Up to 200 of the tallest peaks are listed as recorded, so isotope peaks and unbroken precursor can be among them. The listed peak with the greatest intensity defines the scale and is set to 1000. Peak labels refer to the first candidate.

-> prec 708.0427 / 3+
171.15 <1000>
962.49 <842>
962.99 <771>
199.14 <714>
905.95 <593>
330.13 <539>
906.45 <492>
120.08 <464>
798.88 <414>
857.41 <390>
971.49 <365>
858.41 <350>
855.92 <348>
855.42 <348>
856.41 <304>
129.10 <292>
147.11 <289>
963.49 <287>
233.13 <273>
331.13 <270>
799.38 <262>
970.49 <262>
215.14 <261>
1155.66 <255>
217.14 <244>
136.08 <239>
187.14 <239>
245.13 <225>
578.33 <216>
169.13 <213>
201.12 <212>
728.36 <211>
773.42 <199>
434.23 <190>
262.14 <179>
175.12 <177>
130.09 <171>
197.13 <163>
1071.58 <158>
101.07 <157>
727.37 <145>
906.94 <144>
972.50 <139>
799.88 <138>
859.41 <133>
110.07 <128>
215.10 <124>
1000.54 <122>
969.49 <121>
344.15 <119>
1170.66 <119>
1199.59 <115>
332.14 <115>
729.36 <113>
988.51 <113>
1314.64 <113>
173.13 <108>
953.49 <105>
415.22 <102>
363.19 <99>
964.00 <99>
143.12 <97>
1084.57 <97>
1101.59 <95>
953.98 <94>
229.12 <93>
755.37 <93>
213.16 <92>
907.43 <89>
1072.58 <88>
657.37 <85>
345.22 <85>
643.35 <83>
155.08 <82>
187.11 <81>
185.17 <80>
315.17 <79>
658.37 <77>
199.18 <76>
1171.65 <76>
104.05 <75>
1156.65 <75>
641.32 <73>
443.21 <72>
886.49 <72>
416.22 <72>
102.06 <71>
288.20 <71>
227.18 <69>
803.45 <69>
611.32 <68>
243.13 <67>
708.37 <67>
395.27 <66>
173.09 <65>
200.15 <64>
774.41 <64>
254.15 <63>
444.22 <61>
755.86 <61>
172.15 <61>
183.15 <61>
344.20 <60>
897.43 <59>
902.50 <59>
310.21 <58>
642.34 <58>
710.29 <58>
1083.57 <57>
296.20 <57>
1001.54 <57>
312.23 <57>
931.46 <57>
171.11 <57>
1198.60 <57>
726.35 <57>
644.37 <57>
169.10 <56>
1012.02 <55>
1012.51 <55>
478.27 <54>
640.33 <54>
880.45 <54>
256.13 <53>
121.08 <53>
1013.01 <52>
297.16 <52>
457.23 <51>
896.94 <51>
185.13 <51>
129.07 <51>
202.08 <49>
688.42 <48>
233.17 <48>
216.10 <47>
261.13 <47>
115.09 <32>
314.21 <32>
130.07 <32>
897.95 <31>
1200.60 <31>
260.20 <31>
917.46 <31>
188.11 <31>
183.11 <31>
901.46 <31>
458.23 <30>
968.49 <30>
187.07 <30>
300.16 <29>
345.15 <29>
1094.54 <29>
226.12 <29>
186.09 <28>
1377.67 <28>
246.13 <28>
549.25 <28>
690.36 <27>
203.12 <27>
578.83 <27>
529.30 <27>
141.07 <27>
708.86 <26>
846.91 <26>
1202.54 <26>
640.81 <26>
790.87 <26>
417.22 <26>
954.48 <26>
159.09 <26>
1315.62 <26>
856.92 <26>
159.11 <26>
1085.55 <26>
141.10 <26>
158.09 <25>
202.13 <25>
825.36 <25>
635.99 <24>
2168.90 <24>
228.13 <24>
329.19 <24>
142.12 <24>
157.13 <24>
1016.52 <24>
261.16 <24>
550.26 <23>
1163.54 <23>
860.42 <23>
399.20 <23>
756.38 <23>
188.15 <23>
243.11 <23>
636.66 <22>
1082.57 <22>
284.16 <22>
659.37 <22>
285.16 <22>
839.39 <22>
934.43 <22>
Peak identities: 147.11 y1 +K, 262.14 y2 +D, 363.19 y3 +T, 434.23 y4 +A, 549.25 y5 +D, 825.36 y7 +FE, 1094.54 y9 +RL, 640.81 y11^2+ +AD, 755.37 y13^2+ +TQ, 798.88 y14^2+ +S, 855.42 y15^2+ +L, 905.95 y16^2+ +T, 962.49 y17^2+ +L, 1012.02 y18^2+ +V, 199.14 b2 +VV, 312.23 b3 +L, 988.51 b18^2+, 129.10 y1-H2O, 130.09 y1-NH3, 173.09 y3-H2O^2+, 846.91 y15-NH3^2+, 896.94 y16-H2O^2+, 897.43 y16-NH3^2+, 953.49 y17-H2O^2+, 395.27 b4-H2O, 171.15 a2, 296.20 internal VLT-H2O, 314.21 internal VLT, 101.07 imm(Q), 102.06 imm(E), 120.08 imm(F), 121.08 imm(F) iso1, 172.15 a2 iso1, 799.38 y14^2+ iso1, 799.88 y14^2+ iso2, 855.92 y15^2+ iso1, 906.45 y16^2+ iso1, 906.94 y16^2+ iso2, 953.98 y17-H2O^2+ iso1, 954.48 y17-H2O^2+ iso2, 962.99 y17^2+ iso1, 963.49 y17^2+ iso2, 964.00 y17^2+ iso3
Top candidate: VVLTLSTQADRLFEDATDK (99%)
Molecular formula: C92H152N24O33 | Monoisotopic mass: 2121.0954 Da | Matched intensity: 42% | Protein's organism: Homo sapiens

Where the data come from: Species sampled: Homo sapiens. The digestion used trypsin. Method used for fragmentation: HCD.